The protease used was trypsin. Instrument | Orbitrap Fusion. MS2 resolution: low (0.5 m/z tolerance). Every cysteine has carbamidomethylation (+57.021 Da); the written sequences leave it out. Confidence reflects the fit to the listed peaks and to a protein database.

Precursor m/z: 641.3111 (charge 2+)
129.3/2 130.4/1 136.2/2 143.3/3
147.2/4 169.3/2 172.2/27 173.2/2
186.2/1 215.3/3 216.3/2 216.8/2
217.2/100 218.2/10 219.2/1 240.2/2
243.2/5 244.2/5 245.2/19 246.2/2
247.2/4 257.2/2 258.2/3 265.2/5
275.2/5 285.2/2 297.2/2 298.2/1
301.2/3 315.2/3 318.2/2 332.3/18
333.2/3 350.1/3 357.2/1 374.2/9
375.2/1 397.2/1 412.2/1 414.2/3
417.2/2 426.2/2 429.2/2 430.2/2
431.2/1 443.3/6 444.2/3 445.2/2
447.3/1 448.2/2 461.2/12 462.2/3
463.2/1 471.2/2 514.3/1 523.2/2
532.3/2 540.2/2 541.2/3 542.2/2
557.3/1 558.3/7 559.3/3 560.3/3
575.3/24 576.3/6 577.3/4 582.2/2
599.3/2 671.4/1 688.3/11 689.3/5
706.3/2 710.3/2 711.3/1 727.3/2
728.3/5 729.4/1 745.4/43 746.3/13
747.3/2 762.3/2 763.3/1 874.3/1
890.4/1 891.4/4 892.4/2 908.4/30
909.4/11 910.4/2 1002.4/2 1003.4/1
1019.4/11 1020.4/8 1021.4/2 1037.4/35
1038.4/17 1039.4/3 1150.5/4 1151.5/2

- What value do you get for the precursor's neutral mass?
  1280.608 Da, from (m/z − 1.00728) × 2.

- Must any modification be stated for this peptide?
  No.

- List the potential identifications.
  MIEYGLNEGQK [0.99]

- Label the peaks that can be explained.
  136.2 immonium Y; 147.2 y1; 217.2 a2; 245.2 b2; 258.2 y2-NH3; 275.2 y2; 315.2 y3-NH3; 332.3 y3; 374.2 b3; 375.2 b3 13C; 443.3 y4-H2O; 461.2 y4; 462.2 y4 13C; 558.3 y5-NH3; 559.3 y5-NH3 13C; 575.3 y5; 688.3 y6; 727.3 y7-H2O; 728.3 y7-NH3; 729.4 y7-NH3 13C; 745.4 y7; 746.3 y7 13C; 891.4 y8-NH3; 892.4 y8-NH3 13C; 908.4 y8; 909.4 y8 13C; 1019.4 y9-H2O; 1037.4 y9; 1038.4 y9 13C

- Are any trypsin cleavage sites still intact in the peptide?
  The peptide contains none.

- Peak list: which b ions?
  b2 and b3.

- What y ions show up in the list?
  y1, y2, y3, y4, y5, y6, y7, y8 and y9.

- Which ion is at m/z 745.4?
  The signal at m/z 745.4 is annotated y7: the last 7 residues (GLNEGQK), charge 1+.